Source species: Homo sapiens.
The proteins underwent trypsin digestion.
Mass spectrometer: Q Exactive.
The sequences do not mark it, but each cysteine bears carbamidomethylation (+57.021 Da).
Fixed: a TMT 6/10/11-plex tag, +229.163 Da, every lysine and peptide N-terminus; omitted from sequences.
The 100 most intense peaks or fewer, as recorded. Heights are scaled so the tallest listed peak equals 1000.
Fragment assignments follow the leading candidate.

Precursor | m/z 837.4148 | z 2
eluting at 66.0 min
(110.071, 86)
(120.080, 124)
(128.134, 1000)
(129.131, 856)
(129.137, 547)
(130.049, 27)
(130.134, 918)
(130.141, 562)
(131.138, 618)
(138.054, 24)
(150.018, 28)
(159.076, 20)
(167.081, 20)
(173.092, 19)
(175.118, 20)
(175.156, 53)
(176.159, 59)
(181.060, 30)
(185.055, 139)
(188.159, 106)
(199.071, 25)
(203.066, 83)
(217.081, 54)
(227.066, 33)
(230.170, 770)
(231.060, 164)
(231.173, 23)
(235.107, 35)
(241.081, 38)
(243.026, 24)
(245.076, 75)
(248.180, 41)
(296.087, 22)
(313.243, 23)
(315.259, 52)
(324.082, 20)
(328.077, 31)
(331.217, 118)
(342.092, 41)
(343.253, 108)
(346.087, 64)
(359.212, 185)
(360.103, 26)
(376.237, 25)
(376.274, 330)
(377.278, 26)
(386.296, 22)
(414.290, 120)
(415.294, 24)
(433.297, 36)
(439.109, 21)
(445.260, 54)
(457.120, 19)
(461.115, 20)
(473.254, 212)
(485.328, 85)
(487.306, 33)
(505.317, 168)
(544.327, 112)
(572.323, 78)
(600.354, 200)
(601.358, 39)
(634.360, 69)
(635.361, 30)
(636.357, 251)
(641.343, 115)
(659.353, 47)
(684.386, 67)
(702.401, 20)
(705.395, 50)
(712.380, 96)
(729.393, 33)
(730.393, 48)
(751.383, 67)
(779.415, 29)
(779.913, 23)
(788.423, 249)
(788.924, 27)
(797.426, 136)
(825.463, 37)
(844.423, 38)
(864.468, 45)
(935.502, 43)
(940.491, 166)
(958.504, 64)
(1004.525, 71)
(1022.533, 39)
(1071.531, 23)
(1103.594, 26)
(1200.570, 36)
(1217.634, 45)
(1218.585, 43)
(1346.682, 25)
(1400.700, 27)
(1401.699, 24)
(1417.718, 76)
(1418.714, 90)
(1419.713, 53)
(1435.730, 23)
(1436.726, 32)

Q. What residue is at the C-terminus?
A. K = lysine.

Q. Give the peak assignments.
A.
376.274: y1 +K
505.317: y2 +E
636.357: y3 +M
751.383: y4 +D
864.468: y5 +L
935.502: y6 +A
359.212: b1 +E
473.254: b2 +N
572.323: b3 +V
487.306: y2-H2O
1004.525: y7-H3PO4
1103.594: y8-H3PO4
1217.634: y9-H3PO4
641.343: b4-H3PO4
712.380: b5-H3PO4
825.463: b6-H3PO4
940.491: b7-H3PO4
1071.531: b8-H3PO4
1200.570: b9-H3PO4
331.217: a1
445.260: a2
544.327: a3
788.423: precursor-H3PO4 2+
230.170: intact tag
128.134: reporter ion
129.131: reporter ion
129.137: reporter ion
130.134: reporter ion
130.141: reporter ion
131.138: reporter ion
231.173: intact tag isotope
377.278: y1 isotope
788.924: precursor-H3PO4 2+ isotope

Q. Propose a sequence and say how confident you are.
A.
- ENVS(+79.97)ALDMEK, firm

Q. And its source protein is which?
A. Pinin (PNN, Q9H307), residues 447 to 456.

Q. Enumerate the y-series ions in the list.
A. y1, y2, y3, y4, y5 and y6.

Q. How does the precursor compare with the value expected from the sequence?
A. Theory gives m/z 837.4147; the error is then +0.1 ppm.

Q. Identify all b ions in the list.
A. b1, b2 and b3.